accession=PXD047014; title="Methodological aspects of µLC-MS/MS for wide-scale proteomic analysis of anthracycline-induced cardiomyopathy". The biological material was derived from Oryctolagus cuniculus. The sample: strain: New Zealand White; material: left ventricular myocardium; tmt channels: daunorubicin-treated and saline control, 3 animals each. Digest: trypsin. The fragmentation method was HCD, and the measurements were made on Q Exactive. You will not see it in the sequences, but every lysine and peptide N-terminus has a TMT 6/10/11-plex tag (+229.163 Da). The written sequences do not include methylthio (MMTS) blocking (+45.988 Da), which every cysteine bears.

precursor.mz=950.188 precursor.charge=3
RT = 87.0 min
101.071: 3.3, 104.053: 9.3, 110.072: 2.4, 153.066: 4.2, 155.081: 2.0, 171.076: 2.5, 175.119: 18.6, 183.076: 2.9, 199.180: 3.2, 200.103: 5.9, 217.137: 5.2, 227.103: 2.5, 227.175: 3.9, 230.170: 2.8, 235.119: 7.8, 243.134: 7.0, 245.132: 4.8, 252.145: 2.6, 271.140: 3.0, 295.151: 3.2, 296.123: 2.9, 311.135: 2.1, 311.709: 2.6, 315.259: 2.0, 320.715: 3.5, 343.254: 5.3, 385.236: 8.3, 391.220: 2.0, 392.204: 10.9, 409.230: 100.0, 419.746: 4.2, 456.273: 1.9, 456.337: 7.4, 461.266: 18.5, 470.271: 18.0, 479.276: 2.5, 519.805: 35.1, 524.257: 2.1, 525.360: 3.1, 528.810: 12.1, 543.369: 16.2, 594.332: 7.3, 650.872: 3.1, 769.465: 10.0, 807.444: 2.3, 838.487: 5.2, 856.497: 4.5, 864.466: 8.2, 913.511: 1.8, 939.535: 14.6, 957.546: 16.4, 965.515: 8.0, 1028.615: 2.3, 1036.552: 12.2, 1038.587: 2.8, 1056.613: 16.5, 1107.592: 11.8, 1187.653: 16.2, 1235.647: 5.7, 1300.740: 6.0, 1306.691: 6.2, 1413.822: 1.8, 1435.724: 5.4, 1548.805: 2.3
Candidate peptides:
1. LISPESTVMLLEAQAATGGIIDPHR (99%)
Chemical formula: C122[13C]4H211N32[15N]O39S
Calculated monoisotopic mass: 2847.5367 Da
Explained intensity: 73%
Cleavages seen: 20 of 24
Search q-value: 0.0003
Neutral mass: 2847.542 Da
Stretches of unproven order: P4-E5, G19-I21, P23-H24
Matched peaks:
101.071: 3.3 [immonium Q], 104.053: 9.3 [immonium M], 110.072: 2.4 [immonium H], 153.066: 4.2 [?], 155.081: 2.0 [?], 171.076: 2.5 [?], 175.119: 18.6 [y1], 183.076: 2.9 [?], 199.180: 3.2 [internal LL-CO], 200.103: 5.9 [internal AQ], 217.137: 5.2 [internal ML-CO], 227.103: 2.5 [internal PE], 227.175: 3.9 [internal LL], 230.170: 2.8 [intact tag], 235.119: 7.8 [internal PH], 243.134: 7.0 [internal LE], 245.132: 4.8 [internal ML], 252.145: 2.6 [?], 271.140: 3.0 [internal AQA], 295.151: 3.2 [y2-NH3], 296.123: 2.9 [?], 311.135: 2.1 [?], 311.709: 2.6 [?], 315.259: 2.0 [a1], 320.715: 3.5 [?], 343.254: 5.3 [b1], 385.236: 8.3 [?], 391.220: 2.0 [y3-H2O], 392.204: 10.9 [y3-NH3], 409.230: 100.0 [y3], 419.746: 4.2 [?], 456.273: 1.9 [?], 456.337: 7.4 [b2], 461.266: 18.5 [?], 470.271: 18.0 [?], 479.276: 2.5 [?], 519.805: 35.1 [?], 524.257: 2.1 [y4], 525.360: 3.1 [b3-H2O], 528.810: 12.1 [?], 543.369: 16.2 [b3], 594.332: 7.3 [?], 650.872: 3.1 [?], 769.465: 10.0 [b5], 807.444: 2.3 [y7], 838.487: 5.2 [b6-H2O], 856.497: 4.5 [b6], 864.466: 8.2 [y8], 913.511: 1.8 [?], 939.535: 14.6 [b7-H2O], 957.546: 16.4 [b7], 965.515: 8.0 [y9], 1028.615: 2.3 [a8], 1036.552: 12.2 [y10], 1038.587: 2.8 [?], 1056.613: 16.5 [b8], 1107.592: 11.8 [y11], 1187.653: 16.2 [b9], 1235.647: 5.7 [y12], 1300.740: 6.0 [b10], 1306.691: 6.2 [y13], 1413.822: 1.8 [b11], 1435.724: 5.4 [y14], 1548.805: 2.3 [y15]